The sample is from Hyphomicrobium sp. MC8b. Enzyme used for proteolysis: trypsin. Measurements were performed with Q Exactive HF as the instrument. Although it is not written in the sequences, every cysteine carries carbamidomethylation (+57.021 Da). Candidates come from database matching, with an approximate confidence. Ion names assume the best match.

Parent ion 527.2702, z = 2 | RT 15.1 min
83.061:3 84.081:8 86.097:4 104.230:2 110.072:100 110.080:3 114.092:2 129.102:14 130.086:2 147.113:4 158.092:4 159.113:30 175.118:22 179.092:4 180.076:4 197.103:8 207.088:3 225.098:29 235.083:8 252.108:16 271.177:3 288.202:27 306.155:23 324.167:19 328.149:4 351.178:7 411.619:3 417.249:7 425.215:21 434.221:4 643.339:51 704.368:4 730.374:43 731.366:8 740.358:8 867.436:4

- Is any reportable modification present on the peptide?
  No modifications to list.

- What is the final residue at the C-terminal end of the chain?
  Arginine, written R.

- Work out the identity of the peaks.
  - 86.097: imm L/I
- 110.072: imm H
- 158.092: y1-NH3
- 159.113: a2
- 175.118: y1
- 197.103: HS-CO internal
- 207.088: HS-H2O internal
- 225.098: HS internal
- 271.177: y2-NH3
- 288.202: y2
- 306.155: b3-H2O
- 324.167: b3
- 417.249: y3
- 425.215: y7-H2O(2+)
- 434.221: y7(2+)
- 643.339: y5
- 730.374: y6
- 867.436: y7

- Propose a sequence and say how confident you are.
  SVHSPEELR (99%)